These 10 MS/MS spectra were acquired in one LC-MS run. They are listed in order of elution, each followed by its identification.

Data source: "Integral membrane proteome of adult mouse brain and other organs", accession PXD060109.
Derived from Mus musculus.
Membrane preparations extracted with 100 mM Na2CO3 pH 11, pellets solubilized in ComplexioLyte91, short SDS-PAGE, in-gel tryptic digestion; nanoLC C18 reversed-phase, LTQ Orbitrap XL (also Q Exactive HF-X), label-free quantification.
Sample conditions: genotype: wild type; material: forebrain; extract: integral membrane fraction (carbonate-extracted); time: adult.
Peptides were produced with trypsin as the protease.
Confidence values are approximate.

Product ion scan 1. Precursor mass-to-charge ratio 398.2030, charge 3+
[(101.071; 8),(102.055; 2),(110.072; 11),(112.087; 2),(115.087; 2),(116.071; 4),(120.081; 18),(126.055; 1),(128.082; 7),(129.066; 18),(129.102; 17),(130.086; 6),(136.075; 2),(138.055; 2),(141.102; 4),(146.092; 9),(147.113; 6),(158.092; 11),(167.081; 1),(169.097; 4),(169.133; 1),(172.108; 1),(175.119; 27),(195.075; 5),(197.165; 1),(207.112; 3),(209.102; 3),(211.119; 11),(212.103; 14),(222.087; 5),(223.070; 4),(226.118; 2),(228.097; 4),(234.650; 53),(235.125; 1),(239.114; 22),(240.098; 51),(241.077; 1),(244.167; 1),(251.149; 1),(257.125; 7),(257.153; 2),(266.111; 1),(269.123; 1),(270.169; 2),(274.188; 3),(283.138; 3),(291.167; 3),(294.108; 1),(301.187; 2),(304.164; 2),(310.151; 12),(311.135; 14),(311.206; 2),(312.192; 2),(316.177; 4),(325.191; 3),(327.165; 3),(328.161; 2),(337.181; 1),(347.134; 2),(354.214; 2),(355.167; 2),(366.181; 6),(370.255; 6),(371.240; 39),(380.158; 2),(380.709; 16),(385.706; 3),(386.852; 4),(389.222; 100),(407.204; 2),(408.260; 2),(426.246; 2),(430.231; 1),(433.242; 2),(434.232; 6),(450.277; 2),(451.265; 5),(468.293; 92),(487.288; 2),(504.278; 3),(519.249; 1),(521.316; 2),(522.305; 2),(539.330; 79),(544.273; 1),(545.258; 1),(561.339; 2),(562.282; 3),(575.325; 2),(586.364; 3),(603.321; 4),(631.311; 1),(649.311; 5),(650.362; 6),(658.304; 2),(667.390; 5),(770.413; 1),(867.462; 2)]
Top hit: NPNPPKDEGPK, probable, 90%
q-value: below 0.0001 | Protein's organism: Mus musculus | Observed mass: 1191.587 Da | Stretches of unproven order: N1-P2
Fragment matches:
102.055: immonium E
129.102: y1-H2O
130.086: y1-NH3
147.113: y1
195.075: b2-NH3
212.103: b2
244.167: y2
301.187: y3
337.181: y6 2+
385.706: y7 2+
430.231: y4
434.232: y8 2+
545.258: y5
631.311: b6-NH3
770.413: y7
867.462: y8
Probable co-eluting peptide: QQAPPVR, charge 2, m/z 398.23; its peaks: y1 175.119, b2 257.125, y2 274.188, b3 328.161, y3 371.240, y4 468.293, y5 539.330, y6 667.390

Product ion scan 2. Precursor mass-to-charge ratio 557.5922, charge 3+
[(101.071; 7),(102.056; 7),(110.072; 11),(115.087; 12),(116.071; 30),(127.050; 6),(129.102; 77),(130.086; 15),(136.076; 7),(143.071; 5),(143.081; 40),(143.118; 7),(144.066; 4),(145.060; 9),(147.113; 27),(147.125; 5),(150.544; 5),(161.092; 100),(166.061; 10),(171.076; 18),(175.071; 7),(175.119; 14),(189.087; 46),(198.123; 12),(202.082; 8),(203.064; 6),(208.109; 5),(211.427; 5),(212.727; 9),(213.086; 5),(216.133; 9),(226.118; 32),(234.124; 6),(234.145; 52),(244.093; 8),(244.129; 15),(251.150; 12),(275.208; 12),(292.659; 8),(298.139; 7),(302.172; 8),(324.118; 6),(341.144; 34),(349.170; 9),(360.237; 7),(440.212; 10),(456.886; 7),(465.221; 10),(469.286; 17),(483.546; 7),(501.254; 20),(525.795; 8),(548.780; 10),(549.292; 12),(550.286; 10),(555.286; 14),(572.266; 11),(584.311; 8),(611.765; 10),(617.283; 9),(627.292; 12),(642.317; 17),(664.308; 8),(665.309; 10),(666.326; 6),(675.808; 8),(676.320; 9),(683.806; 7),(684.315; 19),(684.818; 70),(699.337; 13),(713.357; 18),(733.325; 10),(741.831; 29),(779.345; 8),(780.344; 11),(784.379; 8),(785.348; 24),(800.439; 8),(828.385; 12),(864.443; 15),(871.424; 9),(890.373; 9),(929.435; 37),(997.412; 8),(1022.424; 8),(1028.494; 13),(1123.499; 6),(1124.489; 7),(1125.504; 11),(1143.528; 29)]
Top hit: TSNPQDVTEDDGHKK, confident, 99%
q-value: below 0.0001 | Protein's organism: Mus musculus | Observed mass: 1669.755 Da | Stretches of unproven order: P4-Q5, G12-H13
Fragment matches:
101.071: immonium Q
102.056: immonium E
110.072: immonium H
129.102: y1-H2O
130.086: y1-NH3
147.113: y1
161.092: a2
171.076: b2-H2O
189.087: b2
198.123: y3-NH3 2+
202.082: int(SN)
226.118: int(PQ)
244.093: int(QD)
275.208: y2
292.659: y5 2+
341.144: int(PQD)
440.212: int(PQDV)
456.886: y12 3+
465.221: y8 2+
469.286: y4
572.266: y10 2+
584.311: y5
627.292: y11-H2O 2+
675.808: y12-H2O 2+
676.320: y12-NH3 2+
684.818: y12 2+
699.337: y6
733.325: y13-NH3 2+
741.831: y13 2+
785.348: y14 2+
828.385: y7
929.435: y8
1028.494: y9
1125.504: y10-H2O
1143.528: y10

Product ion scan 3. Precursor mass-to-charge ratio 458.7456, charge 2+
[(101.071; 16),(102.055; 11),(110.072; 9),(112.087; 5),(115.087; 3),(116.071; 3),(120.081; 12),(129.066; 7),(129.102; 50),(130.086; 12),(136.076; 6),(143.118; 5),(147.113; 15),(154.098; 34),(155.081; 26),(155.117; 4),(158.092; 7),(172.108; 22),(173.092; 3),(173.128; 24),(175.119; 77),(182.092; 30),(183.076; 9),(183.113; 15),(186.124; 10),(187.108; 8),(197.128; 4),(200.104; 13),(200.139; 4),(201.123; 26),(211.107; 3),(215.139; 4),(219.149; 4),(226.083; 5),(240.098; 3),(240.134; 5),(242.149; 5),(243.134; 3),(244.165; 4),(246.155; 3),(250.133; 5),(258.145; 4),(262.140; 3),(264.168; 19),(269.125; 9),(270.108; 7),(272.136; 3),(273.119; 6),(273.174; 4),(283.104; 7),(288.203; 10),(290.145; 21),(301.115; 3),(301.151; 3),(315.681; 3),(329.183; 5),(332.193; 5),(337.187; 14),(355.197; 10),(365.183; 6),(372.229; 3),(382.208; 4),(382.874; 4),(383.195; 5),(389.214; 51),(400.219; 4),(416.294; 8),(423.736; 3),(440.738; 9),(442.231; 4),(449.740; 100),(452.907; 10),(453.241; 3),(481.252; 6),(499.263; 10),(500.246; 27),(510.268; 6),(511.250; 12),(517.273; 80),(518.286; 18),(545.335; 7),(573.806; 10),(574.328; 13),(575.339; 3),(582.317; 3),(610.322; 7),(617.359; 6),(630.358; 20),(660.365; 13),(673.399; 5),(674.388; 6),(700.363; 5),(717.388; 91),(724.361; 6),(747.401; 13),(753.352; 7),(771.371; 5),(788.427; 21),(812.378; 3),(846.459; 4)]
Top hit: QASLQVDR, confident, 99%
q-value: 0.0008 | Protein's organism: Mus musculus | Observed mass: 915.477 Da | Stretches of unproven order: none
Fragment matches:
101.071: a1
112.087: immonium R-NH3
158.092: y1-NH3
172.108: a2
173.128: int(SL-CO)
175.119: y1
182.092: b2-H2O
183.076: b2-NH3
183.113: int(SL-H2O)
200.104: b2
201.123: int(SL)
242.149: int(LQ)
250.133: y4-H2O 2+
269.125: b3-H2O
270.108: b3-NH3
272.136: y2-H2O
273.119: y2-NH3
290.145: y2
315.681: y5 2+
329.183: int(SLQ)
382.208: b4-H2O
383.195: b4-NH3
389.214: y3
400.219: b4
449.740: precursor-H2O 2+
499.263: y4-H2O
500.246: y4-NH3
510.268: b5-H2O
511.250: b5-NH3
517.273: y4
610.322: b6-NH3
630.358: y5
700.363: y6-NH3
717.388: y6
724.361: b7-H2O
788.427: y7

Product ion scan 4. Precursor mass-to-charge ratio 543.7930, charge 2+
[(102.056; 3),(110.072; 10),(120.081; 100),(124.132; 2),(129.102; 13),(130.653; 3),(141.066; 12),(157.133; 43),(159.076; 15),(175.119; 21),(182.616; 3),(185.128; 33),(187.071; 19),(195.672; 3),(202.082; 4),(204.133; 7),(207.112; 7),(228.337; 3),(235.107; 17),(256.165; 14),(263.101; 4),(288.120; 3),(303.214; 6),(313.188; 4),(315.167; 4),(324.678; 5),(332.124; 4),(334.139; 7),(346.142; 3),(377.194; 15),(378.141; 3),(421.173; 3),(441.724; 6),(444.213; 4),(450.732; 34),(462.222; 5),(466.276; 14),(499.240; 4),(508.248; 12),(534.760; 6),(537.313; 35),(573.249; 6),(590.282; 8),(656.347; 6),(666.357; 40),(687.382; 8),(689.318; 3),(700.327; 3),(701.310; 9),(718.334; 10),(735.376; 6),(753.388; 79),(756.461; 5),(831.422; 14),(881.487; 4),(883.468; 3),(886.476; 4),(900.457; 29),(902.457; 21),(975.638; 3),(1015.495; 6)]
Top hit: ALALQQEEGK, confident, 99%
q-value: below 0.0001 | Protein's organism: Mus musculus | Observed mass: 1085.571 Da | Stretches of unproven order: A1-L2, G9-K10
Fragment matches:
102.056: immonium E
129.102: y1-H2O
157.133: a2
185.128: b2
204.133: y2
256.165: b3
313.188: int(ALQ)
315.167: y3-H2O
444.213: y4-H2O
462.222: y4
573.249: y5-NH3
590.282: y5
700.327: y6-H2O
701.310: y6-NH3
718.334: y6
831.422: y7
902.457: y8

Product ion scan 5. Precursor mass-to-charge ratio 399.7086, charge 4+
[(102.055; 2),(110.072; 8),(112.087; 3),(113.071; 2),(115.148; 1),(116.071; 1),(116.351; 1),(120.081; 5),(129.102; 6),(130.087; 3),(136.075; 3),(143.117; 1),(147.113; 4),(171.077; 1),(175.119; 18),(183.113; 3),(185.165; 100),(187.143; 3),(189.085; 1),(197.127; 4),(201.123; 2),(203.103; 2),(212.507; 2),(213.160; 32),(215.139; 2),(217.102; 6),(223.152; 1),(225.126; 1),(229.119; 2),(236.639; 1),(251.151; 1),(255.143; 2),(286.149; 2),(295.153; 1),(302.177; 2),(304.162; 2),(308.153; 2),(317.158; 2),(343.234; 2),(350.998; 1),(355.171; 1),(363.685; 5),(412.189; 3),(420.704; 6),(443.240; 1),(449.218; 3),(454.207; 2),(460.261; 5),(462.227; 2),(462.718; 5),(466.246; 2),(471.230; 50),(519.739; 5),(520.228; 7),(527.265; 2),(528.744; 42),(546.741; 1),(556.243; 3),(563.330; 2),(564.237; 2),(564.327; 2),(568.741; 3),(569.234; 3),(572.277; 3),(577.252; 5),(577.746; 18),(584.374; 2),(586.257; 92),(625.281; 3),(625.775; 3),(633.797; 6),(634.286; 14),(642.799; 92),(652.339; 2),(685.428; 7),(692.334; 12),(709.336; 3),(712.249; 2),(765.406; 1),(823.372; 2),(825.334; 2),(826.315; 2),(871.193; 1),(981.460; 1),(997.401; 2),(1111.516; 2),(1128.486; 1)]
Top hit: VLVLDDTNHERER, confident, 99%
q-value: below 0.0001 | Protein's organism: Mus musculus | Observed mass: 1594.805 Da | Stretches of unproven order: V1-L2
Fragment matches:
102.055: immonium E
110.072: immonium H
112.087: immonium R-NH3
175.119: y1
185.165: a2
201.123: int(LD-CO)
213.160: b2
229.119: int(LD)
286.149: y2-H2O
295.153: y4 2+
304.162: y2
355.171: y5-NH3 2+
363.685: y5 2+
412.189: y6-NH3 2+
420.704: y6 2+
443.240: y3-NH3
460.261: y3
462.227: y7-H2O 2+
462.718: y7-NH3 2+
471.230: y7 2+
519.739: y8-H2O 2+
520.228: y8-NH3 2+
528.744: y8 2+
572.277: y4-NH3
577.252: y9-H2O 2+
577.746: y9-NH3 2+
586.257: y9 2+
633.797: y10-H2O 2+
634.286: y10-NH3 2+
642.799: y10 2+
692.334: y11 2+
709.336: y5-NH3
823.372: y6-NH3

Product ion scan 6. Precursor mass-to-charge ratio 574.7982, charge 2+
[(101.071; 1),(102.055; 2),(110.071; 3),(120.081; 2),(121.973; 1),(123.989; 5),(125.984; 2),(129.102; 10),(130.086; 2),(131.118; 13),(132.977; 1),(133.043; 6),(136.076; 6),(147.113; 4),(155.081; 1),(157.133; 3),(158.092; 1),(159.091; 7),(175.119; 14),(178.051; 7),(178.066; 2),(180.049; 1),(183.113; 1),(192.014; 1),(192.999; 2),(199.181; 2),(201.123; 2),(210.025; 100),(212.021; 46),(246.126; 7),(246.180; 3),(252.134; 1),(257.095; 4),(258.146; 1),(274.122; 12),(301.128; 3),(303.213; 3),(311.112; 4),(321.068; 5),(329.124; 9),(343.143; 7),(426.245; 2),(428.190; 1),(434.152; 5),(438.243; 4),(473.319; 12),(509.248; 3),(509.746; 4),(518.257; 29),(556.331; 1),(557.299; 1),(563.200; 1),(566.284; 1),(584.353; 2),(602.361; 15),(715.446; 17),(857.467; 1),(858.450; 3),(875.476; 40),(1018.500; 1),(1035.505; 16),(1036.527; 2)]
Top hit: IC(+57.02)C(+57.02)LEGLKR, confident, 99%
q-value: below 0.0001 | Protein's organism: Mus musculus | Observed mass: 1147.582 Da | Stretches of unproven order: G6-L7
Fragment matches:
102.055: immonium E
133.043: immonium C(cam)
158.092: y1-NH3
175.119: y1
246.126: a2
274.122: b2
303.213: y2
321.068: int(C(+57.02)C(+57.02))
434.152: b3
438.243: y7 2+
473.319: y4
509.248: y8-H2O 2+
509.746: y8-NH3 2+
518.257: y8 2+
566.284: precursor-NH3 2+
584.353: y5-H2O
602.361: y5
715.446: y6
857.467: y7-H2O
858.450: y7-NH3
875.476: y7
1035.505: y8

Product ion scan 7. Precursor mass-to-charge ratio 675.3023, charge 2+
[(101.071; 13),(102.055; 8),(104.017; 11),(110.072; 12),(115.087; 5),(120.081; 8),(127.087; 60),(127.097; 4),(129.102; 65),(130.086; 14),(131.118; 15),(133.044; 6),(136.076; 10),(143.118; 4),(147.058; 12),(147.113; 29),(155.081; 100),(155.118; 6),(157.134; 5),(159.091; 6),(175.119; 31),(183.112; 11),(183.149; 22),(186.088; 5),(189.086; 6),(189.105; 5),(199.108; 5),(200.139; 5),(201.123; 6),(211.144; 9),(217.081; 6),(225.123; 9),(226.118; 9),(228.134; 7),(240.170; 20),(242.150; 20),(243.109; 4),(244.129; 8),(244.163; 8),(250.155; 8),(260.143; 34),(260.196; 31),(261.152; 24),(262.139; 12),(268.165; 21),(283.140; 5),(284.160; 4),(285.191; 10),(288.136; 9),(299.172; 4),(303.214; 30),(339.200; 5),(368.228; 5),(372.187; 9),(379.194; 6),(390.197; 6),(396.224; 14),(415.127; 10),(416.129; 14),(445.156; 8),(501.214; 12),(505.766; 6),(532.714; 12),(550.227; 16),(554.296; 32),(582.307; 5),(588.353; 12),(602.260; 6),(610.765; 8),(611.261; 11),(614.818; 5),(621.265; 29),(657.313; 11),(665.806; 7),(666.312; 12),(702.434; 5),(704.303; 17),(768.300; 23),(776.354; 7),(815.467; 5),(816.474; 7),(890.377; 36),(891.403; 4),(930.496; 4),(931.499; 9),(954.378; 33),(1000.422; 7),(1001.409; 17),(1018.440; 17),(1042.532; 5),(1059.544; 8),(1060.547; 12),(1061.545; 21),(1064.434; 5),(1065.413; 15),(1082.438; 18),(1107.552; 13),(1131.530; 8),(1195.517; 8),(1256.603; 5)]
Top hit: GPIQWM(+15.99)AC(+57.02)ENK, confident, 99%
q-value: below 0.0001 | Protein's organism: Mus musculus | Observed mass: 1348.590 Da | Stretches of unproven order: G1-P2
Fragment matches:
101.071: immonium Q
102.055: immonium E
127.087: a2
129.102: y1-H2O
130.086: y1-NH3
133.044: immonium C(cam)
147.113: y1
155.081: b2
159.091: immonium W
240.170: a3
244.129: y2-NH3
250.155: b3-H2O
261.152: y2
268.165: b3
339.200: int(PIQ)
368.228: a4
372.187: y3-H2O
379.194: b4-NH3
390.197: y3
396.224: b4
532.714: y8-H2O 2+
550.227: y4
582.307: b5
621.265: y5
704.303: y6-CH4SO
768.300: y6
890.377: y7-CH4SO
954.378: y7
1018.440: y8-CH4SO
1064.434: y8-H2O
1065.413: y8-NH3
1082.438: y8
1131.530: y9-CH4SO
1195.517: y9

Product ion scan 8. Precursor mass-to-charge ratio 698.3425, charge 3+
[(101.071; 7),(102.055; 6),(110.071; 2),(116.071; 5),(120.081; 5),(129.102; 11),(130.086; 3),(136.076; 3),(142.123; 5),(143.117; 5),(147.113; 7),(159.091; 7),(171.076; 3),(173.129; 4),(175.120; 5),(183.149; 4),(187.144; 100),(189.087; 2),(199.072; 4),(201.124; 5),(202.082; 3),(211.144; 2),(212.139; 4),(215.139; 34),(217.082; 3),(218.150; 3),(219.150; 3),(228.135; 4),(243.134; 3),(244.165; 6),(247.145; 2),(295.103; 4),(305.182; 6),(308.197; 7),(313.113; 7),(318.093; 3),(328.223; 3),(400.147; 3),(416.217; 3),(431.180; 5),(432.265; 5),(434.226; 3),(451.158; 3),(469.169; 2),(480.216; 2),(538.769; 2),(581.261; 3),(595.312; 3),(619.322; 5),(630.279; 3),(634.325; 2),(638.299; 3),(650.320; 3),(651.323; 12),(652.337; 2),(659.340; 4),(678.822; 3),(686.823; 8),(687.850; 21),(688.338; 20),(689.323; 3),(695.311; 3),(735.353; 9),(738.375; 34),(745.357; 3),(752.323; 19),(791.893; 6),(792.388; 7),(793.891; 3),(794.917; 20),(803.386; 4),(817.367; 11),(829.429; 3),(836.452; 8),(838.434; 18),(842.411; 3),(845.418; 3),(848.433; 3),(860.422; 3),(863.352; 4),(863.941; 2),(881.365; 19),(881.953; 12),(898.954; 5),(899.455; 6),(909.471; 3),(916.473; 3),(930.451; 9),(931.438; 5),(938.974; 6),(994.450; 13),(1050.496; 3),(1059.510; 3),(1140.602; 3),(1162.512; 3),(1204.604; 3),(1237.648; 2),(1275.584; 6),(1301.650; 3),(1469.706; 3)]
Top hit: ESNSSLTGQLAELESDRTR, confident, 99%
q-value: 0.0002 | Protein's organism: Mus musculus | Observed mass: 2092.006 Da | Stretches of unproven order: E1-S2, A11-E14, S15-D16, R17-T18
Fragment matches:
101.071: immonium Q
102.055: a1
175.120: y1
189.087: a2
199.072: b2-H2O
217.082: b2
313.113: b3-H2O
400.147: b4-H2O
432.265: y3
538.769: y9 2+
595.312: y10 2+
634.325: y5
659.340: y11 2+
687.850: y12 2+
738.375: y13 2+
745.357: y6-H2O
794.917: y14 2+
829.429: y15-H2O 2+
838.434: y15 2+
881.953: y16 2+
930.451: y17-NH3 2+
938.974: y17 2+
1059.510: y9-NH3
Probable co-eluting peptide: TILSDDWKDAKTDPPIIEGNM(+15.99)ESAK, charge 4, m/z 698.34; its peaks: y1 147.113, b2 215.139, y2 218.150, y3 305.182, b3 328.223, y4 434.226, y5 581.261, y7 752.323, y8 881.365, y9 994.450

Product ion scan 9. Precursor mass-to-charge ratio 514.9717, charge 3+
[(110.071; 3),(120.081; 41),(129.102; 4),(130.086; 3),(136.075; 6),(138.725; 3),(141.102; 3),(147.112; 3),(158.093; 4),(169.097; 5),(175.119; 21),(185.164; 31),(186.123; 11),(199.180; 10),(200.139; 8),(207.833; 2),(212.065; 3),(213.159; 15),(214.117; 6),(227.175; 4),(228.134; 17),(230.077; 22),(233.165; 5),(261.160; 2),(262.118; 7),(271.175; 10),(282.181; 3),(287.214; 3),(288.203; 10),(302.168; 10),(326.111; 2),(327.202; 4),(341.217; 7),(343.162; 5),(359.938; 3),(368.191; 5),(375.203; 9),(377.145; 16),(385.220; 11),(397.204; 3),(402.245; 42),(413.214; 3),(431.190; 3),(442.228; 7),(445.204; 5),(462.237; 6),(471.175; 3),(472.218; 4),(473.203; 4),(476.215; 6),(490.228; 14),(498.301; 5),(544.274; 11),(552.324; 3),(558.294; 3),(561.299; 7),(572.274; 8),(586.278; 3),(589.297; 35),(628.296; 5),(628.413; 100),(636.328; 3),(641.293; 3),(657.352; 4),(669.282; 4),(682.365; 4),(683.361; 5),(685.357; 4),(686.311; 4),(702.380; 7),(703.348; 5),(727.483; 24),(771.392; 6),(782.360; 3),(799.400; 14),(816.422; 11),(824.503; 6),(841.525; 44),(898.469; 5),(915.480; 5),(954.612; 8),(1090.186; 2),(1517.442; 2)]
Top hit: VLDNFLNVLINIR, confident, 99%
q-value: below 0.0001 | Protein's organism: Mus musculus | Observed mass: 1541.893 Da | Stretches of unproven order: V1-L2, D3-N4
Fragment matches:
120.081: immonium F
158.093: y1-NH3
175.119: y1
185.164: a2
186.123: int(NV-CO)
199.180: int(LI-CO)
200.139: int(LN-CO)
213.159: b2
214.117: int(NV)
227.175: int(LI)
228.134: int(LN)
230.077: int(DN)
233.165: int(FL-CO)
261.160: int(FL)
262.118: int(NF)
271.175: y2-NH3
288.203: y2
327.202: int(LNV)
341.217: int(LIN)
343.162: int(LDN)
375.203: int(NFL)
377.145: int(DNF)
385.220: y3-NH3
402.245: y3
442.228: b4
490.228: int(LDNF)
498.301: y4-NH3
561.299: a5
572.274: b5-NH3
589.297: b5
628.413: y5
685.357: b6-NH3
702.380: b6
727.483: y6
799.400: b7-NH3
816.422: b7
824.503: y7-NH3
841.525: y7
898.469: b8-NH3
954.612: y8

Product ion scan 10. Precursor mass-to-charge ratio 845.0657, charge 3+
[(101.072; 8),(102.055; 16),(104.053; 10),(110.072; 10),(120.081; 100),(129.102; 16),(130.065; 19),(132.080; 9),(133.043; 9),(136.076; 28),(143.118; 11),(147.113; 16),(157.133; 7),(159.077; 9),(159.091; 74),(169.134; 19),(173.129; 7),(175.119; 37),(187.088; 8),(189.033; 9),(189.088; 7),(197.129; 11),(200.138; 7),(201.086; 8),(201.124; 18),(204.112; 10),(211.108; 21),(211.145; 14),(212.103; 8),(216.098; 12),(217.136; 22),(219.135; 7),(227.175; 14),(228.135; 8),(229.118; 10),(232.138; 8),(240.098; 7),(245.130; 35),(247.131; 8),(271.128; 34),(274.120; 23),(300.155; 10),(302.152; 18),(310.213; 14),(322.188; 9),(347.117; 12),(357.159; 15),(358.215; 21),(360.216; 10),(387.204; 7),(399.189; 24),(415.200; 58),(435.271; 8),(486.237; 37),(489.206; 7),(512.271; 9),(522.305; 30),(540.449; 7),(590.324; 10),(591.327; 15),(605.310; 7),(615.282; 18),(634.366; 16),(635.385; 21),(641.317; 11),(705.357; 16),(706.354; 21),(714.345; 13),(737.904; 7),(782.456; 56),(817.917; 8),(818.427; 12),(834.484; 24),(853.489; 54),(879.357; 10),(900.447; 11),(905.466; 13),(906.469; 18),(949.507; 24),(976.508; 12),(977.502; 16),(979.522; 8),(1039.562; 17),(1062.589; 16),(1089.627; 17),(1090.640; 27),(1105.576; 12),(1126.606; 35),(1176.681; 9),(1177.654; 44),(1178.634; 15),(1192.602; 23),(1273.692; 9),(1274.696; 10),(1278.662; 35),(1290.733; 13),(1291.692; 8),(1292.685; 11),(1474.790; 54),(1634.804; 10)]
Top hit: NPNYGYTSFDTFSWAFLSLFR, confident, 99%
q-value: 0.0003 | Observed mass: 2532.175 Da | Stretches of unproven order: N1-P2, N3-Y4, G5-T11
Fragment matches:
120.081: immonium F
136.076: immonium Y
159.091: immonium W
175.119: y1
212.103: b2
322.188: y2
435.271: y3
489.206: b4
522.305: y4
635.385: y5
782.456: y6
853.489: y7
879.357: b8-H2O
1039.562: y8
1126.606: y9
1273.692: y10
1274.696: y10 isotope
Probable co-eluting peptide: MIILPLVVC(+57.02)SLVSGAASLDASSLGR, charge 3, m/z 843.80; its peaks: y2 232.138, b2 245.130, b3 358.215, y6 590.324, y7 705.357, y9 905.466, y10 976.508